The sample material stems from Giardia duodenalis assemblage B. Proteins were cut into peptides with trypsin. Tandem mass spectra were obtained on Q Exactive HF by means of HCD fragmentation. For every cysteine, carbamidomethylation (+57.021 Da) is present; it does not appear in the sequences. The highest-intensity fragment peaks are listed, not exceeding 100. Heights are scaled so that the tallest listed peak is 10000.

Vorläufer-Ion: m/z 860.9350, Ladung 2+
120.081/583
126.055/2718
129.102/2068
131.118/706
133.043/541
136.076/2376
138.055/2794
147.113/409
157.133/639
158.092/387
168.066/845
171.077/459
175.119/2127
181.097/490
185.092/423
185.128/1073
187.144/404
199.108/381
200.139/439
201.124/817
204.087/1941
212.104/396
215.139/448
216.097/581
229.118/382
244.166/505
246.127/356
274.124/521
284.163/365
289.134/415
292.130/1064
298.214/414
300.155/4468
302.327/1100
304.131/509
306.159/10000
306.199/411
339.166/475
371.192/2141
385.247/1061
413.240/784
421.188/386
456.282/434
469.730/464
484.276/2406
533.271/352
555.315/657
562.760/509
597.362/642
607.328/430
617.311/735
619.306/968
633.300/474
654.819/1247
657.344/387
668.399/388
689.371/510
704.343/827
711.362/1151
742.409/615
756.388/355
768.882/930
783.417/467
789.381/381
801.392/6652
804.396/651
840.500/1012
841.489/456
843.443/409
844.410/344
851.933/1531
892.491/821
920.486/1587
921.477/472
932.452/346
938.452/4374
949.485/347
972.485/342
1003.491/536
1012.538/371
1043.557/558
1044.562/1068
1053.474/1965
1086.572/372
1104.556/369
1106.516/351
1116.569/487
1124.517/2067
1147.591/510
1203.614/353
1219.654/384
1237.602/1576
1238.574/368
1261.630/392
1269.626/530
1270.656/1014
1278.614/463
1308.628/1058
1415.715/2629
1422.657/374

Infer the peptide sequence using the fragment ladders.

The precursor ion at m/z 860.9350 carries charge 2+, so its neutral mass is 1719.855 Da.

y fragments, read from the C-terminus, starting with one water and one proton (19.018):
y1 175.119: +156.101 = R
y2 306.159: +131.040 = M
y3 421.188: +115.029 = D
y5 617.311: +196.123 = a gap, perhaps P + V
y6 704.343: +87.032 = S
y7 801.392: +97.049 = P
y8 938.452: +137.060 = H
y9 1053.474: +115.022 = D
y10 1124.517: +71.043 = A
y11 1237.602: +113.085 = L/I
y12 1308.628: +71.026 = A
Intact peptide (MH+) less the final y ion: 412.23 = residues not identified by this step

b ladder, starting at 1.007 for a proton, read from the N-terminus:
b2 185.128: +184.121 = a gap, perhaps A + L/I
b3 300.155: +115.027 = D
b4 413.240: +113.085 = L/I
b5 484.276: +71.036 = A
b6 597.362: +113.086 = L/I
b7 668.399: +71.037 = A
b8 783.417: +115.018 = D
b9 920.486: +137.069 = H
b11 1104.556: +184.070 = a gap, perhaps P + S
b? 1415.715: +311.159 = residues not identified by this step
From: last b ion; to: whole peptide (MH+ - H2O); difference: 287.14 = a gap, perhaps M + R, or T + W

Combined: <gap 184.121>DLALADHPS<gap 196.123>DMR. These steps give only the mass of each gap. Leu and Ile weigh the same, so both are written L.

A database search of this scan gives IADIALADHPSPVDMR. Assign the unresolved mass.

- IA: calculated 184.121, observed 184.121
- PV: calculated 196.121, observed 196.123
The whole peptide comes to 1719.861 Da, against 1719.855 measured.

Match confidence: 99%
Peaks accounted for: [(175.119, "y1"), (306.159, "y2"), (421.188, "y3"), (617.311, "y5"), (704.343, "y6"), (801.392, "y7"), (938.452, "y8"), (469.730, "y8(2+)"), (1053.474, "y9"), (1124.517, "y10"), (562.760, "y10(2+)"), (1237.602, "y11"), (619.306, "y11(2+)"), (1308.628, "y12"), (654.819, "y12(2+)"), (711.362, "y13(2+)"), (768.882, "y14(2+)"), (804.396, "y15(2+)"), (185.128, "b2"), (300.155, "b3"), (413.240, "b4"), (484.276, "b5"), (597.362, "b6"), (668.399, "b7"), (783.417, "b8"), (920.486, "b9"), (1104.556, "b11"), (1415.715, "b14"), (158.092, "y1-NH3"), (289.134, "y2-NH3"), (1106.516, "y10-H2O"), (1086.572, "b11-H2O"), (157.133, "a2"), (385.247, "a4"), (456.282, "a5"), (892.491, "a9"), (851.933, "prec-H2O(2+)"), (185.092, "internal PS"), (201.124, "internal DI-CO"), (229.118, "internal DI"), (284.163, "internal SPV"), (298.214, "internal IAL"), (371.192, "internal ADIA")]